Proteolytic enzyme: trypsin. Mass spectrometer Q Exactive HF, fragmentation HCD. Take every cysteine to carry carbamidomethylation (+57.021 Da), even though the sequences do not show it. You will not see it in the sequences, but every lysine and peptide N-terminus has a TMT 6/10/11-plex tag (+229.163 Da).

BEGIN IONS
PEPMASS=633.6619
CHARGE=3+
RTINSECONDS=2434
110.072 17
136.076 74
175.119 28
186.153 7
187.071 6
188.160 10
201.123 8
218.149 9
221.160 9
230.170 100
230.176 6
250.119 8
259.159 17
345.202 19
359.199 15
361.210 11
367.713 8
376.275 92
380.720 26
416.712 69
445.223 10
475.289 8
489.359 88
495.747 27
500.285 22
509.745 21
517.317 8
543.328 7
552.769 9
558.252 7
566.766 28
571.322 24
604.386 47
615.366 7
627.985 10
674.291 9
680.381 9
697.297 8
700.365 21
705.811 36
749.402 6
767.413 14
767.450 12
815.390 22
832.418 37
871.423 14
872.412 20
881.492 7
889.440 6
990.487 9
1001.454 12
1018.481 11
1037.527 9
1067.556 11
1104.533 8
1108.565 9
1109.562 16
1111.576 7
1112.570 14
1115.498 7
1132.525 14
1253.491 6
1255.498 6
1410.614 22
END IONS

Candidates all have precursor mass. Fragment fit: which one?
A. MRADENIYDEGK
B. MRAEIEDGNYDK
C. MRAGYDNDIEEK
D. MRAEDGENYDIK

MRAEDGENYDIK, option D. Count the b and y ions that match: 7 for A, 5 for B, 4 for C and 20 for D.

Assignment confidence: 0.99
Fragment matches: {"y1": 376.275, "y2": 489.359, "y3": 604.386, "y4": 767.450, "y5": 881.492, "y7": 1067.556, "b1": 361.210, "b2": 517.317, "b2^2": 259.159, "b4^2": 359.199, "b5": 832.418, "b5^2": 416.712, "b6": 889.440, "b6^2": 445.223, "b7": 1018.481, "b7^2": 509.745, "b8": 1132.525, "b8^2": 566.766, "b10": 1410.614, "b10^2": 705.811, "b2-NH3": 500.285, "b3-NH3": 571.322, "b4-NH3": 700.365, "b5-NH3": 815.390, "b6-H2O": 871.423, "b6-NH3": 872.412, "b7-NH3": 1001.454, "b8-NH3": 1115.498, "b8-NH3^2": 558.252, "b10-NH3^2": 697.297, "a7": 990.487, "a8": 1104.533, "p-NH3^3": 627.985, "int(GE)": 187.071, "imm(Y)": 136.076, "whole tag": 230.170}